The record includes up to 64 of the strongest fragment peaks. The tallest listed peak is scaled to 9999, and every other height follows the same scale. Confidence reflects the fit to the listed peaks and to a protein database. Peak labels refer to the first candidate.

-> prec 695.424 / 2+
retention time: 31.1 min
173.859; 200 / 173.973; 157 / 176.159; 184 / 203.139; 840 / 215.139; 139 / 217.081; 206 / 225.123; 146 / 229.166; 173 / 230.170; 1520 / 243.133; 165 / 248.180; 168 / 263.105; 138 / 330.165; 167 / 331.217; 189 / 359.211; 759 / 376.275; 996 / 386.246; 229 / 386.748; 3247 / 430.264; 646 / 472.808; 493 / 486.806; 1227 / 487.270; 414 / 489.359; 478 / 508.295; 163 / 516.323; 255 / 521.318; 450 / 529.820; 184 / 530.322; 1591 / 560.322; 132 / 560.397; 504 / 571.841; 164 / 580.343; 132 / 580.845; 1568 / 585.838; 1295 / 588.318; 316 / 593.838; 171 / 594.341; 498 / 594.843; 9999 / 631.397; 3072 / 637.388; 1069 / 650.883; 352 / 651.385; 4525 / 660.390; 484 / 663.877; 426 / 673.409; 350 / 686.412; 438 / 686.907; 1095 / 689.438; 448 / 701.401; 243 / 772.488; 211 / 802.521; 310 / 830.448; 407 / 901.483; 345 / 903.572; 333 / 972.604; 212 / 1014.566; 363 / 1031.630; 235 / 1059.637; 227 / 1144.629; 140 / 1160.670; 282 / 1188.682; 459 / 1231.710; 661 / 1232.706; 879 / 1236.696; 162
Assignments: 376.275 = y1 +K(tmt) | 489.359 = y2 +L | 560.397 = y3 +A | 689.438 = y4 +E | 802.521 = y5 +I | 903.572 = y6 +T | 1031.630 = y7 +Q | 516.323 = y7^2 | 359.211 = b1 +(tmt)-E | 487.270 = b2 +Q | 588.318 = b3 +T | 701.401 = b4 +I | 830.448 = b5 +E | 901.483 = b6 +A | 1014.566 = b7 +L | 331.217 = a1 | 560.322 = a3 | 673.409 = a4 | 686.412 = precursor-H2O^2 | 686.907 = precursor-NH3^2 | 230.170 = intact tag
Top hit: (tmt)-EQTIEALK(tmt) [0.99]
Matched intensity: 21%; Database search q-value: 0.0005; Protein: Restriction endonuclease subunit R (E8L03_10900, A0ABX6NGR6); Position in protein: 104-111

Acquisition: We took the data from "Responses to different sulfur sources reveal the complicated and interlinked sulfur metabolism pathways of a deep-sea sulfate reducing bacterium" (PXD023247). The specimen is from Oceanidesulfovibrio marinus. Sample details: run type: fraction series; strain: CS1; material: cells. Proteins were proteolysed with trypsin. Acquisition: HCD on Q Exactive Plus.